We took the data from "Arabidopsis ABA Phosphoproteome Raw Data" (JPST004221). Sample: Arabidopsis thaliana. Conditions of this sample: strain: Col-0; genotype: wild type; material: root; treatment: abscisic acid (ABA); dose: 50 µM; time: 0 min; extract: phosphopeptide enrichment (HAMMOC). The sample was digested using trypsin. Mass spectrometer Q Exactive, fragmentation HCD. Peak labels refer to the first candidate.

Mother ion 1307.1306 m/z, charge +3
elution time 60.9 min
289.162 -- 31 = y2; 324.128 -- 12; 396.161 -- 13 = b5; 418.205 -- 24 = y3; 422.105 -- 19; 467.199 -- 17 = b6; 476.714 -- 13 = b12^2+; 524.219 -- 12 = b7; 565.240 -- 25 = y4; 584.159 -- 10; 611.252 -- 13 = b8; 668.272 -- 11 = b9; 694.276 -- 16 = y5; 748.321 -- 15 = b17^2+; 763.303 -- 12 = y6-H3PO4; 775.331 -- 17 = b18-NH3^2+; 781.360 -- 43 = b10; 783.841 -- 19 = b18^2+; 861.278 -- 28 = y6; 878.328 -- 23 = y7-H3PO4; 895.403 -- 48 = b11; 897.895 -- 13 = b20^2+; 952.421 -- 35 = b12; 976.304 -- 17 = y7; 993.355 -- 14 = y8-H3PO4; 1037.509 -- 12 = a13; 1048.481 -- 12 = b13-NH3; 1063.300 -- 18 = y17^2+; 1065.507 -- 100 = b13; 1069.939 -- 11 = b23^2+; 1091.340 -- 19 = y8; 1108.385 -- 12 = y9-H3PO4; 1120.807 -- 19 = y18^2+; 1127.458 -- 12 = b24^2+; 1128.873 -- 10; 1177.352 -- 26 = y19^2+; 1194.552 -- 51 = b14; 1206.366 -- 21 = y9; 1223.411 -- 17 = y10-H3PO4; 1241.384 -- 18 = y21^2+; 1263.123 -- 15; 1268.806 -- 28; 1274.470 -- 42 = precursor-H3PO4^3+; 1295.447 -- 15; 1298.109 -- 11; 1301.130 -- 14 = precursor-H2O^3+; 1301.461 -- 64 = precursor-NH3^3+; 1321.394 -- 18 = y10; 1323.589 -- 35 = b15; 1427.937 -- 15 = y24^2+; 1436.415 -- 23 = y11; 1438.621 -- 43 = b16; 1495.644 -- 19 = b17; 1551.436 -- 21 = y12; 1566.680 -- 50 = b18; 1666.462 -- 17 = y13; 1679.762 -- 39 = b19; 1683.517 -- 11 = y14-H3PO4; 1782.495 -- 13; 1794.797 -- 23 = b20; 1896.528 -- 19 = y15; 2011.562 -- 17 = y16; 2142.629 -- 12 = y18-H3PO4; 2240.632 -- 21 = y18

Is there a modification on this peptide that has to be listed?
Yes, modified as follows: phosphorylation on S32 and oxidation on M34.

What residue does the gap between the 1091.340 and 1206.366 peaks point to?
The two peaks differ by 115.026; this matches aspartate (D), residue mass 115.027.

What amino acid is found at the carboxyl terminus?
Arginine [R].

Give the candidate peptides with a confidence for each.
SGGGHAGSGLNGIEEDGALDNDDDDDDDDDDS[+79.9663]EM[+15.9949]ENR
Probability correct: 99%

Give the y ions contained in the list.
y2, y3, y4, y5, y6, y7, y8, y9, y10, y11, y12, y13, y15, y16, y17, y18, y19, y21 and y24.

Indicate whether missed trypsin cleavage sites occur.
There are none.

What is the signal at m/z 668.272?
m/z 668.272 represents b9, namely the first 9 residues (SGGGHAGSG), charge 1+.

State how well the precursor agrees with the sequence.
Calc. m/z 1307.1298, error +0.6 ppm.